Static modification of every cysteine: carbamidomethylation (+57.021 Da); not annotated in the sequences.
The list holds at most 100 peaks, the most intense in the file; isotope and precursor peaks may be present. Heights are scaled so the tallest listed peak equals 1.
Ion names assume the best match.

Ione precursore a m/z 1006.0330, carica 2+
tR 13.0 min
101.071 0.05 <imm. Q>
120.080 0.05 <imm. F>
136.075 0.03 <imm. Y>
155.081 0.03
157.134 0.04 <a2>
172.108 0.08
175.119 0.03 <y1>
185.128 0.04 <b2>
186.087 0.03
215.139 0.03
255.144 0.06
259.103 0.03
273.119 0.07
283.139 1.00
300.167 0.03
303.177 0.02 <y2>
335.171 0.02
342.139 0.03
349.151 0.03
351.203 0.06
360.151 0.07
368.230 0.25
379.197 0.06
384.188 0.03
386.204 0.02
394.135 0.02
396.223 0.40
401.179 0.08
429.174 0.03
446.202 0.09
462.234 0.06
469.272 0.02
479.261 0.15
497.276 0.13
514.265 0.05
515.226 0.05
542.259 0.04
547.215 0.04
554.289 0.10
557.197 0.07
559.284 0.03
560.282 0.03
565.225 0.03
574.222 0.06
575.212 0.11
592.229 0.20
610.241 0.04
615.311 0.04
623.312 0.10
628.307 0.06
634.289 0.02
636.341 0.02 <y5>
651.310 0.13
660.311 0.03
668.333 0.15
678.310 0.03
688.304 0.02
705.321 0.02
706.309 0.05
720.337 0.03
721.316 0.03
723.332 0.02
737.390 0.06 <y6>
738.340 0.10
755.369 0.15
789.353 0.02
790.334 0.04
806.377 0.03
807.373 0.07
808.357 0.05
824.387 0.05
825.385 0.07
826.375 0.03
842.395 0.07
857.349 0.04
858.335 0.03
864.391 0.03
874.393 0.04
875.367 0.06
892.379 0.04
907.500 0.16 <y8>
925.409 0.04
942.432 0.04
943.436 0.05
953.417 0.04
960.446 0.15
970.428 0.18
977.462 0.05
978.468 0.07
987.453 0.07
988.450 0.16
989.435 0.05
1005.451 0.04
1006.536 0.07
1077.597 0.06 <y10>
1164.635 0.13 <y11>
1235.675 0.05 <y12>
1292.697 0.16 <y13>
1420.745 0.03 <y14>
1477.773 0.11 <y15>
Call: AIFTTGQGASAVGLTAYVQR (prob. 90%)
Molecular formula: C89H143N25O28
Monoisotopic mass: 2010.0534 Da
Precursor mass error: -1.0 ppm
Matched intensity: 14%
Measured neutral mass: 2010.051 Da

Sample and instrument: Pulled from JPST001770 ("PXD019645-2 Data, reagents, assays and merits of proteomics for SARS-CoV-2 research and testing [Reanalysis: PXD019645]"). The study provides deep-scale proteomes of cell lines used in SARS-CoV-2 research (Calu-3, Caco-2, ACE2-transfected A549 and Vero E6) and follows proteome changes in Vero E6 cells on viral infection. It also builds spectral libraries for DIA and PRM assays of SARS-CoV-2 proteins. Cleaved with trypsin. Source instrument: Orbitrap Fusion Lumos.